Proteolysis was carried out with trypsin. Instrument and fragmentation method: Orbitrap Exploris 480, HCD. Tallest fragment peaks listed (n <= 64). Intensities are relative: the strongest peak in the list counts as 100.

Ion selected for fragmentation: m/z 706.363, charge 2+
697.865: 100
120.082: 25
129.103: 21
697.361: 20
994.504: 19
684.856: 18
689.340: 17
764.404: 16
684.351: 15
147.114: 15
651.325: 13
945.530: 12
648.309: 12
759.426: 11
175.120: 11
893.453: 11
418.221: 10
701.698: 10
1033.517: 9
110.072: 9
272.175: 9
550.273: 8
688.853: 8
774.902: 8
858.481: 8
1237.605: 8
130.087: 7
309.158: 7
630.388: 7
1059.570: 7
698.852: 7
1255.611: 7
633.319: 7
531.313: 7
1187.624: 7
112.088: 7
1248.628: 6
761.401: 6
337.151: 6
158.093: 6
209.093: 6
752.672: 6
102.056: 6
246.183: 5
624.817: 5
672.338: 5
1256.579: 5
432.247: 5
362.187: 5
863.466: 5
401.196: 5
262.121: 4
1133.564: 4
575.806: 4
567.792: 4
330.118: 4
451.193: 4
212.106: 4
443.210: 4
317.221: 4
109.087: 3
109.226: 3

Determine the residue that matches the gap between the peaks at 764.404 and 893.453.
A residue mass of 129.043, that of glutamate (E), matches the observed gap of 129.049.

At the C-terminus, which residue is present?
R, arginine.

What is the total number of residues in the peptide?
It contains 12 residues.

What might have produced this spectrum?
FNRTELTGNFGR
Match confidence: 0.99

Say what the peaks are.
102.056: E immonium | 112.088: R-17 immonium | 120.082: F immonium | 158.093: y1-17 | 175.120: y1 | 262.121: b2 | 362.187: y3-17 | 401.196: b3-17 | 418.221: b3 | 550.273: y5 | 575.806: y10^2+ | 633.319: y6-18 | 648.309: b5 | 651.325: y6 | 697.361: p-18^2+ | 761.401: b6 | 764.404: y7 | 893.453: y8 | 994.504: y9 | 1033.517: b9 | 1133.564: y10-17 | 1237.605: b11
Looks chimeric with: QPGANSVEVVDAVK, charge 2, m/z 706.87; its peaks: 147.114: y1 | 246.183: y2 | 317.221: y3 | 432.247: y4 | 630.388: y6 | 759.426: y7 | 945.530: y9 | 1059.570: y10